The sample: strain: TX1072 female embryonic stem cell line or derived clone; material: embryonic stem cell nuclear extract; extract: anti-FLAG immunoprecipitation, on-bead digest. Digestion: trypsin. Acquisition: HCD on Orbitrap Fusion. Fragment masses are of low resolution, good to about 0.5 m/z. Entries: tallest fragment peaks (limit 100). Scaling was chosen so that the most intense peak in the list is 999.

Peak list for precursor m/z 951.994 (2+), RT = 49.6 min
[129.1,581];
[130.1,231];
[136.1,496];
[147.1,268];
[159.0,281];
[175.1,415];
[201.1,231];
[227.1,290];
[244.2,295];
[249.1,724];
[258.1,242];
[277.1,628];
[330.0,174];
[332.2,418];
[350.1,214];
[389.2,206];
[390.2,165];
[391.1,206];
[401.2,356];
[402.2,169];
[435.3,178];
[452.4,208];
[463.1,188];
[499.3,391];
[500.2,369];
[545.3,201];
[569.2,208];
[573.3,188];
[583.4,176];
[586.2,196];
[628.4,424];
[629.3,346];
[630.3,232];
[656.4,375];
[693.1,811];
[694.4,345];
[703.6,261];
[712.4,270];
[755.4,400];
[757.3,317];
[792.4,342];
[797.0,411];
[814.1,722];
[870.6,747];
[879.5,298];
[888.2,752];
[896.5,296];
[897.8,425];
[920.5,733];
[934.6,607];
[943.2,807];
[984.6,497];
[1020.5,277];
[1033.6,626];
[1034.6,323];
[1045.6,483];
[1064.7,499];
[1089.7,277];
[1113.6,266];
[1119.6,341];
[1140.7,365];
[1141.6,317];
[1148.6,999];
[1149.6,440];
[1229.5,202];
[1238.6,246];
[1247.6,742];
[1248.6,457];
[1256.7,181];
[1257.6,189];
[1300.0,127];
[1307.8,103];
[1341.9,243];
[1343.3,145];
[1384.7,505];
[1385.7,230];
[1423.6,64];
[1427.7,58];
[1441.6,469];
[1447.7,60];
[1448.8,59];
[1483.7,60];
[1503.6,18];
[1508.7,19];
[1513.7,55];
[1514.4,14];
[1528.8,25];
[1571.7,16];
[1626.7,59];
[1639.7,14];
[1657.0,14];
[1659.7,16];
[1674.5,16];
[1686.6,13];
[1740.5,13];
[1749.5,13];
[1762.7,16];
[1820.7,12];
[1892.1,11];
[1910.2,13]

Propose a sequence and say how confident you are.
YIIEHVDLGAYYYRK 0.99

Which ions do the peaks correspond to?
129.1: y1-H2O; 147.1: y1; 249.1: a2; 277.1: b2; 628.4: a5; 656.4: b5; 693.1: y11^2; 755.4: b6; 757.3: y12^2; 792.4: y5; 814.1: y13^2; 870.6: b7 or y14^2; 920.5: y7; 943.2: prec-H2O^2; 1033.6: y8; 1034.6: y8 M+1; 1148.6: y9; 1149.6: y9 M+1; 1247.6: y10; 1248.6: y10 M+1; 1256.7: b11-H2O; 1384.7: y11; 1385.7: y11 M+1; 1513.7: y12; 1626.7: y13

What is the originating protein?
Signal-induced proliferation-associated 1-like protein 2 (Sipa1l2, Q80TE4), residues 476 to 490.